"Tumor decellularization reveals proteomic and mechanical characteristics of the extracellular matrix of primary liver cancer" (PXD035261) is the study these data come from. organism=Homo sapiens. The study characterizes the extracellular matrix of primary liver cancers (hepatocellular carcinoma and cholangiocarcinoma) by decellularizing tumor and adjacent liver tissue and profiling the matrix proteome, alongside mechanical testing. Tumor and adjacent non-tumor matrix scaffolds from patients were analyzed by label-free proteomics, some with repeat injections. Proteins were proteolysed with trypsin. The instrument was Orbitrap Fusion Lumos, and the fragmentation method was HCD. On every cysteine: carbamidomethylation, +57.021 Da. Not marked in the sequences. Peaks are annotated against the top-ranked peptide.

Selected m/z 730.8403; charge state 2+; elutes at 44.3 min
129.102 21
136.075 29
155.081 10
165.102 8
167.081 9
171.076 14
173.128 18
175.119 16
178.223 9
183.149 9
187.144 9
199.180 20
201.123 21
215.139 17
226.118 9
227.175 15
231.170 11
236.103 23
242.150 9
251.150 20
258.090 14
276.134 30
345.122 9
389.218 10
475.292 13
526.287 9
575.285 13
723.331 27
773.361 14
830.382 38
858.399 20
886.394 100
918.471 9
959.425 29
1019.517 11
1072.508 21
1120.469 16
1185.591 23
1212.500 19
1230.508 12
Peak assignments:
- 136.075: imm(Y)
- 231.170: y2
- 251.150: b2
- 345.122: int PCS
- 575.285: y5
- 723.331: b6
- 858.399: a7
- 886.394: b7
- 1212.500: b10-H2O
- 1230.508: b10
Best match: LHLDEDYPCSLV
Assignment confidence: likely
Precursor neutral mass: 1459.666 Da